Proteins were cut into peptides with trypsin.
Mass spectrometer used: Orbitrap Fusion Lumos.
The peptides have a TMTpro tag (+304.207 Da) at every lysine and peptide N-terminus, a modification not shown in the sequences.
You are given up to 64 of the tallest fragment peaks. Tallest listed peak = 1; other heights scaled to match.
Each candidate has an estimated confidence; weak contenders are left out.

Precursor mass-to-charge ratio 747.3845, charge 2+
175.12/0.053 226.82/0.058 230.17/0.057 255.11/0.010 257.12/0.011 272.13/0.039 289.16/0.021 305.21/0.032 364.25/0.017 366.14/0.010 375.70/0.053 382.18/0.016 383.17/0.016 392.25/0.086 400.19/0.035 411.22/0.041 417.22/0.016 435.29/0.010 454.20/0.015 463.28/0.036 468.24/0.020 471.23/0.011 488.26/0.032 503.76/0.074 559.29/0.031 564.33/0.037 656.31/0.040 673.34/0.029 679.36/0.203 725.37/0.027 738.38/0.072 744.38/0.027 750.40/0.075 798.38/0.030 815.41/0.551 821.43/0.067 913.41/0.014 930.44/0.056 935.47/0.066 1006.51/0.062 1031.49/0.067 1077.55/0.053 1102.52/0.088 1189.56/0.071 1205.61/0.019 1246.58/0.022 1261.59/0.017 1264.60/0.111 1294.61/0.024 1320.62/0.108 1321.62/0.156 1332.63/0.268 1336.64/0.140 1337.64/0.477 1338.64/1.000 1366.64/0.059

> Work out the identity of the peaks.
175.12 y1 | 289.16 y2 | 417.22 y3 | 488.26 y4 | 559.29 y5 | 673.34 y6 | 744.38 y7 | 815.41 y8 | 930.44 y9 | 1031.49 y10 | 1102.52 y11 | 392.25 b1 | 463.28 b2 | 564.33 b3 | 679.36 b4 | 750.40 b5 | 821.43 b6 | 935.47 b7 | 1006.51 b8 | 1077.55 b9 | 1205.61 b10 | 272.13 y2-NH3 | 400.19 y3-NH3 | 471.23 y4-NH3 | 656.31 y6-NH3 | 798.38 y8-NH3 | 913.41 y9-NH3 | 364.25 a1 | 435.29 a2 | 738.38 p-H2O++ | 257.12 int(AAN) | 305.21 intact tag

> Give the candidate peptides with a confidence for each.
- SATDAANAAQNR - 99%

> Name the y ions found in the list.
y1, y2, y3, y4, y5, y6, y7, y8, y9, y10 and y11.

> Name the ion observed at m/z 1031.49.
The signal at m/z 1031.49 corresponds to y10, namely the last 10 residues (TDAANAAQNR), charge 1+.